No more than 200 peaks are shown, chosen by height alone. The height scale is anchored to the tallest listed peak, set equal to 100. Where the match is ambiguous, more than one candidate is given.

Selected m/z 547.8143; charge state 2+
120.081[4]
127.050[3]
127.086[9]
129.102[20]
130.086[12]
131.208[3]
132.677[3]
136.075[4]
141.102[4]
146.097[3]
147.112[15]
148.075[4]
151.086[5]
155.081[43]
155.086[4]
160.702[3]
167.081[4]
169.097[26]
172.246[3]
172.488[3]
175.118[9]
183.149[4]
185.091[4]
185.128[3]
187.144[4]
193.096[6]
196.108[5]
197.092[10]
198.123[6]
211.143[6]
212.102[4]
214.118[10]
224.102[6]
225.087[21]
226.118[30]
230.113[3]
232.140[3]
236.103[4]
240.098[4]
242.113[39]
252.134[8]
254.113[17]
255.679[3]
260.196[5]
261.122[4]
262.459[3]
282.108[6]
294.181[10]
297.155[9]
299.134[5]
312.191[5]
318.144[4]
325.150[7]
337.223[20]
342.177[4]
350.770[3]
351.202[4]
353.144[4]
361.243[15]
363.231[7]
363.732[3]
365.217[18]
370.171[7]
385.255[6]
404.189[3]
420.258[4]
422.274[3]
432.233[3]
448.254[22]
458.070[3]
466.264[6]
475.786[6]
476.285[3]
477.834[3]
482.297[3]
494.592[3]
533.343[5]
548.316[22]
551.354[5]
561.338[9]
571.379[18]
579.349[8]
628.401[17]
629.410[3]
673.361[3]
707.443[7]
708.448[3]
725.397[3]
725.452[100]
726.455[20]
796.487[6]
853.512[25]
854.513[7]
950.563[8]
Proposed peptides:
- [Carbamidomethyl]-SPGAPGPLTLK | 80%
Observed mass: 1093.614 Da
Fragment annotation: 725.452 y7; 242.113 b2; 226.118 PGA internal; 853.512 y9; 726.455 y7 13C; 129.102 y1-H2O; 571.379 y5; 365.217 PGPL internal; 628.401 y6; 147.112 y1; 361.243 y3; 130.086 y1-NH3; 214.118 a2; 294.181 PLT-H2O internal; 252.134 PGP internal; 579.349 PGPLTL internal; 950.563 y10; 370.171 b4; 707.443 y7-H2O; 854.513 y9 13C; 363.231 y7++; 466.264 PGPLT internal; 224.102 b2-H2O; 475.786 y10++; 796.487 y8; 312.191 PLT internal; 260.196 y2; 299.134 b3; 342.177 a4; 476.285 y10++ 13C; 629.410 y6 13C; 708.448 y7-H2O 13C; 363.732 y7++ 13C

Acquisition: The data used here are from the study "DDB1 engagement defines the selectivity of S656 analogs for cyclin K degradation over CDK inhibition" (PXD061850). The sample comes from Homo sapiens. The study characterises S656, a molecular glue degrader that drives CRL4-dependent degradation of cyclin K, found in a phenotypic screen of primary acute myeloid leukemia specimens. Whole-proteome mass spectrometry compared OCI-AML5 cells treated for 5 hours with 8 µM S656 or DMSO vehicle in biological triplicate. OCI-AML5 cells treated with DMSO or 8 µM S656 for 5 h, lysed in Triton X-100 buffer, trypsin digested; Q Exactive HF with FAIMS stepping six compensation voltages, m/z 540-661 window; PEAKS X Pro and DEP analysis. The sample: strain: OCI-AML5; material: cells. Protease: trypsin. The mass spectrometer used was Q Exactive HF, with HCD as the fragmentation method.